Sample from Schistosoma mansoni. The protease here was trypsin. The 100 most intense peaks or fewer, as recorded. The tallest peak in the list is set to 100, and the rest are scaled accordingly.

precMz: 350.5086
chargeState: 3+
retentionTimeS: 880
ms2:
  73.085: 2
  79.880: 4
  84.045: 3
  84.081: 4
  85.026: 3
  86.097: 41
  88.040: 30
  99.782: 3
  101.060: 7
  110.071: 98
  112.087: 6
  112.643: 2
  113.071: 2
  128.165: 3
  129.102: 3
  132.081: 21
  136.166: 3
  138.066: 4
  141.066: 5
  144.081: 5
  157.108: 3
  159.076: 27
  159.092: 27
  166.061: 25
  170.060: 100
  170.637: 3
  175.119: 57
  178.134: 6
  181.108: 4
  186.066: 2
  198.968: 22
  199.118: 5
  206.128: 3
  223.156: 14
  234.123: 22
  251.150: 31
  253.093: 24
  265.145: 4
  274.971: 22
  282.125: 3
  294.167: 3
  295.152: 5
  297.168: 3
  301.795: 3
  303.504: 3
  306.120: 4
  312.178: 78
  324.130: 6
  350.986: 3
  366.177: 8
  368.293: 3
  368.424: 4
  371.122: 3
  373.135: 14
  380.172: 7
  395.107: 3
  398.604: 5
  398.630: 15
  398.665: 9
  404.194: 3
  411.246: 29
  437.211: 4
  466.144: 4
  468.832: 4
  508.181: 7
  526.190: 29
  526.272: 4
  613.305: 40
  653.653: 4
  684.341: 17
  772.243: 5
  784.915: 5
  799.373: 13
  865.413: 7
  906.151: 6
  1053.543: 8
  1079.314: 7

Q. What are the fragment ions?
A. 175.12 y1+, 312.18 y2+, 411.25 y3+, 206.13 y3++, 526.27 y4+, 613.31 y5+, 684.34 y6+, 799.37 y7+, 251.15 b2+, 366.18 b3+, 437.21 b4+, 157.11 y1-H2O+, 294.17 y2-H2O+, 295.15 y2-NH3+, 223.16 a2+, 141.07 internal-AS-H2O, 159.08 internal-AS, 253.09 internal-HD, 324.13 internal-HDA, 86.10 imm. L/I, 88.04 imm. D, 110.07 imm. H, 112.09 imm. R-NH3

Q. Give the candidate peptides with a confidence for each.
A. LHDASDVHR (99%)

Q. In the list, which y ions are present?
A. y1, y2, y3, y4, y5, y6 and y7.

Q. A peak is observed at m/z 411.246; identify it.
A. The ion at m/z 411.246 is y3+, corresponding to the last 3 residues (VHR), charge 1+.

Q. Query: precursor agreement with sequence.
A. Theoretical m/z = 350.5089, thus error = -1.0 ppm.

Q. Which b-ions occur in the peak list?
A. b2, b3 and b4.